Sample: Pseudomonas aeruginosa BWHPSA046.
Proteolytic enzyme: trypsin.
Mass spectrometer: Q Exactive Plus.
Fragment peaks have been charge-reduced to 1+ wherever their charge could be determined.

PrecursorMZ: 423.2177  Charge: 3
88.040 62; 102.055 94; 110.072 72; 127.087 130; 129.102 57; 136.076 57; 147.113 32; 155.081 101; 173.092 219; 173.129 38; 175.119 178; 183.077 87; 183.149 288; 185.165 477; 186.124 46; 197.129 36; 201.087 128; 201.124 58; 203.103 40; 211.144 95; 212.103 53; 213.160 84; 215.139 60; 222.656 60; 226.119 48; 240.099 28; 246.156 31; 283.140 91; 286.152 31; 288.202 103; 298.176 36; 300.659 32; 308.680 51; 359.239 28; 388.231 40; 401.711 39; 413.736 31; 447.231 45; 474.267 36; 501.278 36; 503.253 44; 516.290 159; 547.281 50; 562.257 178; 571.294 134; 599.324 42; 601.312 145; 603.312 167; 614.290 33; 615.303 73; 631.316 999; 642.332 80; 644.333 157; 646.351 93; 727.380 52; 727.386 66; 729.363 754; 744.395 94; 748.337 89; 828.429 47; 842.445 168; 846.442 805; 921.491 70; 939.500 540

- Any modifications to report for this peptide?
  No, none.

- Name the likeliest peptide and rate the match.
  EAGAPLSATSHAR
Confidence in the match: confident

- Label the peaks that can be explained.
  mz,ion
102.055,a1
110.072,imm. H
173.092,a2
175.119,y1
183.077,b2-H2O
201.087,b2
226.119,int. GAP
240.099,b3-H2O
246.156,y2
286.152,y5++
298.176,int. PLS
571.294,y5
642.332,y6
729.363,y7
842.445,y8
921.491,y9-H2O
939.500,y9

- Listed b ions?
  b2.